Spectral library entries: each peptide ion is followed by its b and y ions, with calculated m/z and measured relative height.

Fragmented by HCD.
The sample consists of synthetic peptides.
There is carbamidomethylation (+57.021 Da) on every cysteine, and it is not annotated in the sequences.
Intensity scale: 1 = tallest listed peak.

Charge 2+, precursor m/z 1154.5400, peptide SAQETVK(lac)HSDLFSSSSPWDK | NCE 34
545.2719(1.00) [y4]  1155.5277(0.53) [b10]  262.1397(0.42) [y2]  1355.6113(0.34) [y12]  1492.6703(0.32) [y13]
1268.5793(0.26) [y11]  1268.6117(0.26) [b11]  147.1128(0.25) [y1]  632.3038(0.23) [y5]  893.4000(0.21) [y8]
448.2191(0.18) [y3]  1692.7864(0.17) [y14]  953.4687(0.17) [b8]  416.1776(0.17) [b4]  719.3359(0.16) [y6]
806.3679(0.15) [y7]  1040.4684(0.15) [y9]  287.1350(0.15) [b3]  517.2253(0.13) [b5]  1153.5524(0.12) [y10]
816.4098(0.11) [b7]  159.0764(0.11) [b2]

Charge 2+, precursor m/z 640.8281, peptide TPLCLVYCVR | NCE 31
969.4645(1.00) [y7]  809.4338(0.84) [y6]  199.1077(0.72) [b2]  696.3497(0.63) [y5]  597.2814(0.63) [y4]
175.1190(0.62) [y1]  1082.5486(0.37) [y8]  590.3043(0.29) [y9++]  312.1918(0.20) [b3]  585.3065(0.12) [b5]
472.2224(0.10) [b4]  434.2180(0.09) [y3]  684.3749(0.04) [b6]  1179.6013(0.04) [y9]  274.1874(0.03) [y2]
847.4382(0.01) [b7]

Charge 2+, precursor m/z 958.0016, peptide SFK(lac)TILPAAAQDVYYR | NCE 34
1153.5636(1.00) [y10]  1266.6477(0.33) [y11]  435.2238(0.18) [b3]  600.3140(0.14) [y4]  1480.7794(0.13) [y13]
1379.7318(0.09) [y12]  536.2715(0.07) [b4]  501.2456(0.05) [y3]  914.4366(0.05) [y7]  175.1190(0.04) [y1]
985.4738(0.04) [y8]  1056.5109(0.03) [y9]  235.1077(0.02) [b2]  715.3409(0.02) [y5]  649.3555(0.02) [b5]
338.1823(0.02) [y2]  843.3995(0.02) [y6]  577.2855(0.01) [y10++]

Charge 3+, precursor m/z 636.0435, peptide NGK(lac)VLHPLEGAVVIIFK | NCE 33
1185.7241(1.00) [y11]  294.1812(0.62) [y2]  372.1878(0.58) [b3]  147.1128(0.34) [y1]  975.5873(0.33) [y9]
407.2653(0.31) [y3]  846.5447(0.31) [y8]  619.4178(0.27) [y5]  520.3494(0.25) [y4]  661.8952(0.23) [y12++]
767.9714(0.23) [y14++]  868.0295(0.21) [y15++]  593.3657(0.18) [y11++]  718.4861(0.16) [y6]  172.0717(0.15) [b2]
1088.6714(0.12) [y10]  471.2562(0.10) [b4]  359.7467(0.08) [y6++]

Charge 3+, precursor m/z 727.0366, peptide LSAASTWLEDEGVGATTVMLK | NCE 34
820.4597(1.00) [y8]  391.2374(0.20) [y3]  976.5496(0.20) [y10]  692.4011(0.17) [y6]  201.1234(0.13) [b2]
260.1969(0.13) [y2]  763.4382(0.12) [y7]  147.1128(0.11) [y1]  490.3058(0.10) [y4]  591.3535(0.08) [y5]
919.5281(0.08) [y9]  430.2296(0.08) [b5]  343.1976(0.07) [b4]  1220.6191(0.06) [y12]  1105.5922(0.05) [y11]
531.2773(0.05) [b6]  830.4407(0.04) [b8]  717.3566(0.04) [b7]  1260.5742(0.04) [b12]  1349.6617(0.04) [y13]
1203.5529(0.02) [b11]

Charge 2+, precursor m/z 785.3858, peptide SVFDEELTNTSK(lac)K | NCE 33
147.1128(1.00) [y1]  187.1077(0.35) [b2]  347.2289(0.18) [y2]  750.3992(0.18) [y6]  863.4833(0.18) [y7]
649.3515(0.14) [y5]  434.2609(0.13) [y3]  992.5259(0.12) [y8]  1482.7322(0.10) [y12]  1121.5685(0.09) [y9]

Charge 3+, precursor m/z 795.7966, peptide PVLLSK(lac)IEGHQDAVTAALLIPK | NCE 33
244.1656(1.00) [y2]  197.1284(0.67) [b2]  310.2125(0.38) [b3]  730.8908(0.15) [b13++]  147.1128(0.15) [y1]
982.0466(0.10) [y18++]  357.2496(0.10) [y3]  780.4250(0.10) [b14++]  1095.1306(0.10) [y20++]  423.2966(0.08) [b4]
830.9489(0.08) [b15++]  695.3723(0.07) [b12++]  866.4674(0.05) [b16++]  826.5397(0.05) [y8]  901.9860(0.05) [b17++]
1038.5886(0.04) [y19++]  1111.6721(0.04) [y11]  1433.8110(0.04) [y14]  838.4725(0.03) [y16++]  925.6081(0.03) [y9]
710.4447(0.03) [b6]  781.9305(0.03) [y15++]  510.3286(0.03) [b5]  1562.8536(0.03) [y15]  1239.7307(0.03) [y12]
1559.8428(0.02) [b14]  996.6452(0.02) [y10]  1460.7744(0.02) [b13]  470.3337(0.02) [y4]  1144.6648(0.02) [y21++]
717.4092(0.02) [y14++]  1274.7103(0.02) [b11]  725.4920(0.02) [y7]  823.5287(0.02) [b7]  952.5714(0.02) [b8]
938.5306(0.02) [y17++]

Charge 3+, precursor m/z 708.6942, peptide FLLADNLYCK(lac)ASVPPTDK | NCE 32
557.2930(1.00) [y5]  147.1128(0.31) [y1]  261.1598(0.23) [b2]  460.2402(0.22) [y4]  674.3508(0.21) [b6]
814.4305(0.19) [y8]  743.3934(0.12) [y7]  787.4349(0.10) [b7]  587.7922(0.10) [y10++]  279.1501(0.08) [y5++]
560.3079(0.07) [b5]  656.3614(0.06) [y6]  374.2438(0.05) [b3]  1014.5466(0.05) [y9]  363.1874(0.02) [y3]
784.3949(0.02) [b13++]  1174.5773(0.01) [y10]  950.4982(0.01) [b8]  328.6843(0.01) [y6++]  445.2809(0.01) [b4]
1310.6449(0.01) [b10]  1468.7141(0.01) [b12]

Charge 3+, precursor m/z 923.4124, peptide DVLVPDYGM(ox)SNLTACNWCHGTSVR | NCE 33
215.1026(1.00) [b2]  328.1867(0.70) [b3]  519.2885(0.24) [y5]  656.3475(0.17) [y6]  175.1190(0.17) [y1]
1297.5591(0.12) [b23++]  1122.9646(0.11) [y19++]  361.2194(0.06) [y3]  1675.7428(0.06) [y14]  427.2551(0.04) [b4]